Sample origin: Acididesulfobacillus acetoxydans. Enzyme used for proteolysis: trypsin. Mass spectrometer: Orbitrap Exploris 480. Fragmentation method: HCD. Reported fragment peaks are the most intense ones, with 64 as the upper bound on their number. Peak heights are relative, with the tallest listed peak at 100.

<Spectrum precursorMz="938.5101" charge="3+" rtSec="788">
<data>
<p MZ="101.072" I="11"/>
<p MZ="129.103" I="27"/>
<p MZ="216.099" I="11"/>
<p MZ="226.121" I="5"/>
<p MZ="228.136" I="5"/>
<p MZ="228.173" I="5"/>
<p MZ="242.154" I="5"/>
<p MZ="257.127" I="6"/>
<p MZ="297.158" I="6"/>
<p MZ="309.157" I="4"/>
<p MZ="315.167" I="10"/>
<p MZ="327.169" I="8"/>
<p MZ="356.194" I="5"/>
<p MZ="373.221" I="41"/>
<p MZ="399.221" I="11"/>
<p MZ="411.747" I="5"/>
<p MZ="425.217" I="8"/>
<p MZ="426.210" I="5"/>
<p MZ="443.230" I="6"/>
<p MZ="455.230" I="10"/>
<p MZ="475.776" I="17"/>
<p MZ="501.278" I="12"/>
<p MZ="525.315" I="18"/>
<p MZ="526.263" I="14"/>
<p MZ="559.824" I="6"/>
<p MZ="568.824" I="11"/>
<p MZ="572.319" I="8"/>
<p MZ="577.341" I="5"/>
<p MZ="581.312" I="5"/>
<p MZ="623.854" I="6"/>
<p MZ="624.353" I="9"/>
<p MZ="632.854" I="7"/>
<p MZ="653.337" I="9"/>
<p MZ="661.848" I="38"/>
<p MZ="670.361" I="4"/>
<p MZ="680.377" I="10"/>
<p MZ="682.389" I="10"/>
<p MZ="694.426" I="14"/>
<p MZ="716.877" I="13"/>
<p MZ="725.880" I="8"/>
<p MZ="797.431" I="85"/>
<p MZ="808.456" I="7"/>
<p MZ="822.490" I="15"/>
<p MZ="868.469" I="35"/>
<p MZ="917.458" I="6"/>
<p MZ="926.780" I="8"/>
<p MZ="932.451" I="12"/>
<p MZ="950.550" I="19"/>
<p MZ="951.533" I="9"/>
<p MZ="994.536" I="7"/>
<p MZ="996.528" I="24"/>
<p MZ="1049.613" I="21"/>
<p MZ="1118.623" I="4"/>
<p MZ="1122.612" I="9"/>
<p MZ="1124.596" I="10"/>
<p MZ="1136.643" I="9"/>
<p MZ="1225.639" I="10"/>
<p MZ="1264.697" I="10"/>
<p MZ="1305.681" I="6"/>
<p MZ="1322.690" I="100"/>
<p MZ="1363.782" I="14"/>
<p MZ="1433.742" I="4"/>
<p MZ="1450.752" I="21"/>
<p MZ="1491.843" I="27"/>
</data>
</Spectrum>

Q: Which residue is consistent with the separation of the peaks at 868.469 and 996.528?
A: The separation is 128.059, consistent with glutamine (Q) at residue mass 128.059.

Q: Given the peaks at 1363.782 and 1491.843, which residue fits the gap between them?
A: A residue mass of 128.059, that of glutamine (Q), matches the observed gap of 128.061.

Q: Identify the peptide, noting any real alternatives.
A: AAVKPQVQQVSQVQPTQQAPQAQPTR (99%)

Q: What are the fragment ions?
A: 101.072 (imm Q), 216.099 (internal-SQ), 226.121 (internal-PQ), 228.136 (internal-QV), 228.173 (internal-VK), 242.154 (b3), 257.127 (internal-QQ), 297.158 (internal-QAP), 309.157 (internal-QPT-H2O), 315.167 (internal-QVS), 327.169 (internal-QPT), 356.194 (y3-NH3), 373.221 (y3), 399.221 (y7++), 411.747 (b8++), 425.217 (internal-QQAP), 443.230 (internal-QQVS), 455.230 (internal-QPTQ), 475.776 (b9++), 501.278 (y4), 525.315 (b10++), 526.263 (internal-PTQQA), 559.824 (b11-H2O++), 568.824 (b11++), 572.319 (y5), 577.341 (b6-H2O), 581.312 (internal-PQVQQ), 623.854 (b12-H2O++), 624.353 (b12-NH3++), 632.854 (b12++), 653.337 (y12-NH3++), 661.848 (y12++), 680.377 (internal-PQVQQV), 682.389 (b13++), 694.426 (b7), 716.877 (y13-H2O++), 725.880 (y13++), 797.431 (y7), 822.490 (b8), 868.469 (y8), 950.550 (b9), 996.528 (y9), 1049.613 (b10), 1118.623 (b11-H2O), 1124.596 (y10), 1136.643 (b11), 1225.639 (y11), 1264.697 (b12), 1305.681 (y12-NH3), 1322.690 (y12), 1363.782 (b13), 1433.742 (y13-NH3), 1450.752 (y13), 1491.843 (b14)

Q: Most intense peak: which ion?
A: m/z 1322.690 is due to y12, that is, the last 12 residues (PTQQAPQAQPTR), charge 1+.